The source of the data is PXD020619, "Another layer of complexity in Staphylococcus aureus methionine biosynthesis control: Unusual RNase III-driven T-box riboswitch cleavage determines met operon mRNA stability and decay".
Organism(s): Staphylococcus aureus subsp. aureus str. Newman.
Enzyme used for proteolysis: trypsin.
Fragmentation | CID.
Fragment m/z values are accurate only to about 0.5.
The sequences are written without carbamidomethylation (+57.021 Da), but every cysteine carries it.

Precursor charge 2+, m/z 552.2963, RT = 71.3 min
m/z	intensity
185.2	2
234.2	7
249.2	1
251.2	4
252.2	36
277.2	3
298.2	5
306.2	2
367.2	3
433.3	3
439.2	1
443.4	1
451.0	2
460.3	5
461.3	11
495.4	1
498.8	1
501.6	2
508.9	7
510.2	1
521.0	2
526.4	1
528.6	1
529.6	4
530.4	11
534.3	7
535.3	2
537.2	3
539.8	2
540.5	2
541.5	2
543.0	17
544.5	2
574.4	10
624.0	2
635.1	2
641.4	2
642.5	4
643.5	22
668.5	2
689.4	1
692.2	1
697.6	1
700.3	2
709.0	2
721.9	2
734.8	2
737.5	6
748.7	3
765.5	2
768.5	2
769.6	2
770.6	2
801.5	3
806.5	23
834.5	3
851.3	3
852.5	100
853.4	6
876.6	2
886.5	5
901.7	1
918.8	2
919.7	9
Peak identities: y2 252.2, y3 367.2, y4 530.4, y5 643.5, y6 806.5, y7 919.7, y7(2+) 460.3, y8(2+) 508.9, b2 185.2, b3 298.2, b4 461.3, b5 574.4, b6 737.5, b7 852.5, y2-H2O 234.2, b7-H2O 834.5, a4 433.3, precursor-H2O(2+) 543.0, b7 13C 853.4
What it could be: {"SPLYIYDPK[+8.0142]": "99%"}
PTMs: a heavy SILAC label on K9
Theoretical neutral mass: 1102.5790 Da
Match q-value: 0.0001
Protein match: Nitroreductase family protein (NWMN_0773, A0A0H3KBN0)
Location: 131-139
Protein's organism: Staphylococcus aureus
Stretches of unproven order: P8-K9